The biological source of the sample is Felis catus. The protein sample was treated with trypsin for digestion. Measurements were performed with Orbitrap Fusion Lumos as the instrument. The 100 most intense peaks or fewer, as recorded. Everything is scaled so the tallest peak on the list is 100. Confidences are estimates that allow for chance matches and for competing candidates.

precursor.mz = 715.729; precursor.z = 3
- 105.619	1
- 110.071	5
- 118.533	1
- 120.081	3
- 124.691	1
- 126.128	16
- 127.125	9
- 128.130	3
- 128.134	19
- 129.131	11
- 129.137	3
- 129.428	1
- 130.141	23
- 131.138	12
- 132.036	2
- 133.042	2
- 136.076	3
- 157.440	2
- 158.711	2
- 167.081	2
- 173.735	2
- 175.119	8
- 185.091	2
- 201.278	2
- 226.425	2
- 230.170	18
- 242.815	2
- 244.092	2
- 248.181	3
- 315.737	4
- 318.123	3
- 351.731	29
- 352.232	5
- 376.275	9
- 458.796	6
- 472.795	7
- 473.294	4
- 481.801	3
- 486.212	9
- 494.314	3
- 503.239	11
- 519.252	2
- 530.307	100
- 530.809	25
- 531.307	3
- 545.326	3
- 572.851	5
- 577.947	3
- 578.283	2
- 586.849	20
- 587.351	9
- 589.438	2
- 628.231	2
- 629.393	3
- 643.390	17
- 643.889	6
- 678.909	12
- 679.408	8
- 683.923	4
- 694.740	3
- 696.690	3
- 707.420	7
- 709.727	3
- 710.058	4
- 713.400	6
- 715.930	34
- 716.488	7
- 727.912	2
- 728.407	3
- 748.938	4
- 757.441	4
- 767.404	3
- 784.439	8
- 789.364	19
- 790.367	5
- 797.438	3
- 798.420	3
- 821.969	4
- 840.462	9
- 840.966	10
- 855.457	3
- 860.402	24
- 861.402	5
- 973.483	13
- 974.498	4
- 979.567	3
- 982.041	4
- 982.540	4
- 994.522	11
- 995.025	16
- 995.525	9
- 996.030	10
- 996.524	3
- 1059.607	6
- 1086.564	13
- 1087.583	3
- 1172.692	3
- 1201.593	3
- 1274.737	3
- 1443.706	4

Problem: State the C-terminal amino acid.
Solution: R (arginine).

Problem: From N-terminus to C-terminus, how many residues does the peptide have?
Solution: Residues: 15.

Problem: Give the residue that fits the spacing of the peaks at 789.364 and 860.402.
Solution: The two peaks differ by 71.038; this matches alanine (A), residue mass 71.037.

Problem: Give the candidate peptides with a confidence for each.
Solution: (+229.16)-K(+229.16)DIEDILAGTQPAC(+57.02)R
Confidence: 0.99
Close rivals: n/a

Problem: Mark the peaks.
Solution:
mz,ion
126.13,reporter
127.13,reporter
128.13,reporter
128.13,reporter
129.13,reporter
129.14,reporter
130.14,reporter
131.14,reporter
133.04,immonium C(cam)
175.12,y1
230.17,intact tag
318.12,y2-NH3
351.73,b2 2+
352.23,b2 2+ isotope
472.80,b4 2+
473.29,b4 2+ isotope
486.21,y4-NH3
503.24,y4
530.31,b5 2+
530.81,b5 2+ isotope
531.31,b5 2+ 2nd isotope
586.85,b6 2+
587.35,b6 2+ isotope
643.39,b7 2+
643.89,b7 2+ isotope
678.91,b8 2+
679.41,b8 2+ isotope
707.42,b9 2+
709.73,precursor-H2O 3+
710.06,precursor-H2O 3+ isotope
748.94,b10-H2O 2+
789.36,y7
790.37,y7 isotope
821.97,b11 2+
860.40,y8
861.40,y8 isotope
973.48,y9
1059.61,b5
1086.56,y10
1172.69,b6
1201.59,y11

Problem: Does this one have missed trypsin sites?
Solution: The missed-cleavage count is 1, with no cut after K1.

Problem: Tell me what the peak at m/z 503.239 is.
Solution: The peak at m/z 503.239 is y4: the last 4 residues (PACR), charge 1+.

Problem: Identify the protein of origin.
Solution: EF-hand domain-containing protein (MICU2, A0ABI7Z4X9), residues 129 to 143.